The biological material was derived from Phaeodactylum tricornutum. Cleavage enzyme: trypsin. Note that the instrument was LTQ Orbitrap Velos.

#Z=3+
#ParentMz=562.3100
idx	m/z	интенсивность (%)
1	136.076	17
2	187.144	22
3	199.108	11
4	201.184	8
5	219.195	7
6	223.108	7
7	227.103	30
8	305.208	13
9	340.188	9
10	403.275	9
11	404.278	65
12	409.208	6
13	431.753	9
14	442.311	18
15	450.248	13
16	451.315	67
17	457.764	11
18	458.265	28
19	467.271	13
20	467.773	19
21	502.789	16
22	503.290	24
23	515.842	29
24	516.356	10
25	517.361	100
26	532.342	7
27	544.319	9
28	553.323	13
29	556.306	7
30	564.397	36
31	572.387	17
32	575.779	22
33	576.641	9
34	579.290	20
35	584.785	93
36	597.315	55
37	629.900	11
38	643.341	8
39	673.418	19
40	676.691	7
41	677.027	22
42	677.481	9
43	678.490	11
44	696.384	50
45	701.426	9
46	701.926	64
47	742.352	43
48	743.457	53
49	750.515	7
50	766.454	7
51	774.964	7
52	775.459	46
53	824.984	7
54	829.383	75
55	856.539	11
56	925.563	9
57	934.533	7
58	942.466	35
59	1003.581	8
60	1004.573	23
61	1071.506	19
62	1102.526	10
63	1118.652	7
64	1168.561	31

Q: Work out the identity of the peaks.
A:
- y3, 450.248
- y4, 579.290
- y5, 742.352
- y6, 829.383
- y7, 942.466
- y8, 1071.506
- y9, 1168.561
- y9(2+), 584.785
- b1, 404.278
- b2, 517.361
- b4, 743.457
- b5, 856.539
- y9-H2O(2+), 575.779
- b6-H2O, 925.563
- prec-H2O(3+), 556.306
- internal PE-CO, 199.108
- internal PE, 227.103
- internal IPE, 340.188
- immonium Y, 136.076

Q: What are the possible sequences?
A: (itraq8)-VIPELSYEQFR (99%)

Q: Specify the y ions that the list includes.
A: y3, y4, y5, y6, y7, y8 and y9.

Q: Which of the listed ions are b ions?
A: b1, b2, b4 and b5.